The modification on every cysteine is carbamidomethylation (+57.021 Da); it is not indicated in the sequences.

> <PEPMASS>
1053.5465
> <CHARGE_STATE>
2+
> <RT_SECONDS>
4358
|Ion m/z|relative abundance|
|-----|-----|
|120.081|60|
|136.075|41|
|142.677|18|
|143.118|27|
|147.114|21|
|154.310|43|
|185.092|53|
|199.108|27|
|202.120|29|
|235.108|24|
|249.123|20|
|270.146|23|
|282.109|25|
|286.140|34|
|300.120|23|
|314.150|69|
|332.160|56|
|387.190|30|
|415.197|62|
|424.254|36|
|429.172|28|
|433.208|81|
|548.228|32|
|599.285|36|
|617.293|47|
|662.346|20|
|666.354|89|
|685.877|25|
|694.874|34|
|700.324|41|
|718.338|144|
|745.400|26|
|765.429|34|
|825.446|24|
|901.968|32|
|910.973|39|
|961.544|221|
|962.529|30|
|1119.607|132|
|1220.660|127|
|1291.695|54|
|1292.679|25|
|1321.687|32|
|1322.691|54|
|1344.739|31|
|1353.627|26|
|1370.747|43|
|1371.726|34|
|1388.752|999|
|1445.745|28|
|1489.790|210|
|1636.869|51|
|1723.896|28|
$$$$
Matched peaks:
  1388.75 y14
  961.54 y9
  1489.79 y15
  718.34 b7
  1119.61 y11
  1220.66 y12
  666.35 y6
  433.21 internal PSFT
  314.15 internal PSF-H2O
  120.08 imm. F
  332.16 internal PSF
  1291.70 y13
  185.09 internal PS
  1636.87 y16
  617.29 b6
  1370.75 y14-H2O
  700.32 b7-H2O
  136.08 imm. Y
  910.97 y18 2+
  599.29 b6-H2O
  286.14 b3
  1371.73 y14-NH3
  765.43 y7
  694.87 y14 2+
  901.97 y18-H2O 2+
  1723.90 y17
  143.12 a2
  199.11 internal TP
  745.40 y15 2+
  685.88 y14-H2O 2+
  282.11 internal DPS-H2O
  235.11 internal SF
  270.15 internal TPA
  300.12 internal DPS
  249.12 internal FT
Leading candidate: GLDPSFTPATGTPVVGGLTYR
P(correct): 99%
PTMs: none
Elemental formula: C95H148N24O30
Monoisotopic mass: 2105.0793 Da
Matched intensity: 84%
Bonds covered: 11 of 20
From protein: Arginase-1 (ARG1, P05089)
Position in protein: 235-255
Observed mass: 2105.078 Da

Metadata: Sampled organism(s): Homo sapiens. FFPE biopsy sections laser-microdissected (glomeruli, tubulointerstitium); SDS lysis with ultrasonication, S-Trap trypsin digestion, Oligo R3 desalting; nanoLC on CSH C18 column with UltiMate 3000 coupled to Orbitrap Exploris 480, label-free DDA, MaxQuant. Experimental condition: material: laser-microdissected kidney biopsy tissue (FFPE); clinical group: idiopathic nephrotic syndrome. The protease here was trypsin. Fragmentation by HCD; spectra measured on Orbitrap Exploris 480.